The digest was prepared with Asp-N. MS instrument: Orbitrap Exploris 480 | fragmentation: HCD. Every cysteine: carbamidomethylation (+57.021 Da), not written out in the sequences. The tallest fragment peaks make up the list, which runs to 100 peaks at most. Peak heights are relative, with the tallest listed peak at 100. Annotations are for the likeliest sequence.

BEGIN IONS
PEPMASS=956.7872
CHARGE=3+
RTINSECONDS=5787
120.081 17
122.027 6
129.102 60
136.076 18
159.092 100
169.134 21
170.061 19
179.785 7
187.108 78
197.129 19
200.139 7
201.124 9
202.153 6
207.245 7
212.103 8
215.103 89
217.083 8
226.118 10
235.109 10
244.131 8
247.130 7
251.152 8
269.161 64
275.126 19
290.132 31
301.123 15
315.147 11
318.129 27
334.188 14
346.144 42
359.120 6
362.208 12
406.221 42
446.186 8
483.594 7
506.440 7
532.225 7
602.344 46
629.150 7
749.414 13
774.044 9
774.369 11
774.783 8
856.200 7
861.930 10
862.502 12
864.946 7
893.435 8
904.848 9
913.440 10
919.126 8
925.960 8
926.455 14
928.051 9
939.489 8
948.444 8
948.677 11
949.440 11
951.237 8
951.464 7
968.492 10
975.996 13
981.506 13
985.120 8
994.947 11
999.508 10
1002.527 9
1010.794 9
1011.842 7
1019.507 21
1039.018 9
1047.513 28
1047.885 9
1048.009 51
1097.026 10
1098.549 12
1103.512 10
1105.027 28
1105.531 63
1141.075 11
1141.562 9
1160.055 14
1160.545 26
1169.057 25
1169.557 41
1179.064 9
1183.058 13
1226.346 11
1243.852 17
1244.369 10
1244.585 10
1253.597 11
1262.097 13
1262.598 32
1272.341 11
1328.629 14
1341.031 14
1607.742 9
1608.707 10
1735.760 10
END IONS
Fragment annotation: 269.161 = y2, 406.221 = y3, 602.344 = y5, 749.414 = y6, 862.502 = y7, 925.960 = y15++, 1047.513 = y18++, 1105.027 = y19++, 1169.057 = y20++, 1262.097 = y21++, 215.103 = b2, 346.144 = b3, 532.225 = b4, 251.152 = y2-H2O, 1160.055 = y20-H2O++, 1160.545 = y20-NH3++, 187.108 = a2, 226.118 = int. GSV-H2O, 244.131 = int. GSV, 334.188 = int. PVH, 446.186 = int. MWQ, 120.081 = immonium F, 159.092 = immonium W, 926.455 = y15++ iso1, 1048.009 = y18++ iso1, 1105.531 = y19++ iso1, 1169.557 = y20++ iso1, 1262.598 = y21++ iso1
Matches:
#1 DVMWQDGSVECNIRSNDLFPVHHL 0.90
Modifications: only the fixed ones
Explained intensity: 52%
Bonds covered: 11 of 23
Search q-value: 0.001
Precursor neutral mass: 2867.340 Da